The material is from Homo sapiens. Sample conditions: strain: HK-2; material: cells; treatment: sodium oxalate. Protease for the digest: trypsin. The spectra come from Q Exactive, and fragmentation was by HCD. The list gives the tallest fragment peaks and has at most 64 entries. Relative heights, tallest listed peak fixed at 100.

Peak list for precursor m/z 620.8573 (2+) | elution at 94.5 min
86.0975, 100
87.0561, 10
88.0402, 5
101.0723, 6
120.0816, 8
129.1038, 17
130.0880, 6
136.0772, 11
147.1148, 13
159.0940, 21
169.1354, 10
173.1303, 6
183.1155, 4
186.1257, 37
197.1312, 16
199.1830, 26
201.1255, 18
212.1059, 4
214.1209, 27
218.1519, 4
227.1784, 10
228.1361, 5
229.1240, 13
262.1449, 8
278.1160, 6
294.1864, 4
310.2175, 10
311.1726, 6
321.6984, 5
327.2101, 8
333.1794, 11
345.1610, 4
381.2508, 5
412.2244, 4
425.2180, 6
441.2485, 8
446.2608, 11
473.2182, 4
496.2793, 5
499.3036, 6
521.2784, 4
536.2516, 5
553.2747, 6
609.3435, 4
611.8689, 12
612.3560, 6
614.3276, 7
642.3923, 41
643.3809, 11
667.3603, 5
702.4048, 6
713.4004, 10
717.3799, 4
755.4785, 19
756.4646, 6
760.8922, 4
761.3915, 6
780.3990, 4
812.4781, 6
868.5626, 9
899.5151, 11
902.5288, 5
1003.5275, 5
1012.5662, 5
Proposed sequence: DILSVVDLNPR (75%)
Peak annotations: 499.3036 [y4], 614.3276 [y5], 713.4004 [y6], 812.4781 [y7], 899.5151 [y8], 1012.5662 [y9], 229.1240 [b2], 441.2485 [y8-H2O^2], 88.0402 [a1], 201.1255 [a2], 86.0975 [imm. L/I], 87.0561 [imm. N]